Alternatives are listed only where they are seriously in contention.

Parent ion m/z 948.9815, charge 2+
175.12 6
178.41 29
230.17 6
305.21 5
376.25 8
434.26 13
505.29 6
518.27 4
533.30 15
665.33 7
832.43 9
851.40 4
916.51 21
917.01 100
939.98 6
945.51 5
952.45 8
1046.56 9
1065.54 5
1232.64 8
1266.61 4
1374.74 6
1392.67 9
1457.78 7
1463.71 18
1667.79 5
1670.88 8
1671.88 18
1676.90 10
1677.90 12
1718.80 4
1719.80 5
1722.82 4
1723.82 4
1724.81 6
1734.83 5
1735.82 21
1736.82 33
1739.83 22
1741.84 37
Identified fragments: y(1) 175.12, intact tag 305.21, b(1) 434.26, b(2) 505.29, y(5) 518.27, b(3) 665.33, y(8) 832.43, b(4) 851.40, p-H2O²⁺ 939.98, y(9) 945.51, b(5) 952.45, y(10) 1046.56, b(6) 1065.54, y(11) 1232.64, b(8) 1266.61, y(12) 1392.67, y(13) 1463.71
Match: [TMTpro]-EAC[Carbamidomethyl]WTISNITAGNR
Confidence in the match: 99%
Mods: a TMTpro tag on the N-terminus and carbamidomethylation on C3 | Theoretical neutral mass: 1895.9484 Da | Precursor error: +0.0 ppm | Explained intensity: 25% | Neutral mass: 1895.948 Da | Residues the ladder does not order: S7-N8, T10-N13

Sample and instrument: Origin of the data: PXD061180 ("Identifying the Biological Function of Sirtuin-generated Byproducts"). The biological source of the sample is Homo sapiens. Sample details: strain: HCT116; material: cell lysate; extract: soluble fraction after 48-58 °C heat gradient; multiplexed treatments: water control, O-acetyl-ADP-ribose, ADP-ribose, nicotinamide, NAD, AMP (1 mM each). The peptides come from proteins digested with trypsin. Mass spectrometer: Orbitrap Fusion Lumos. Fragmentation method: HCD.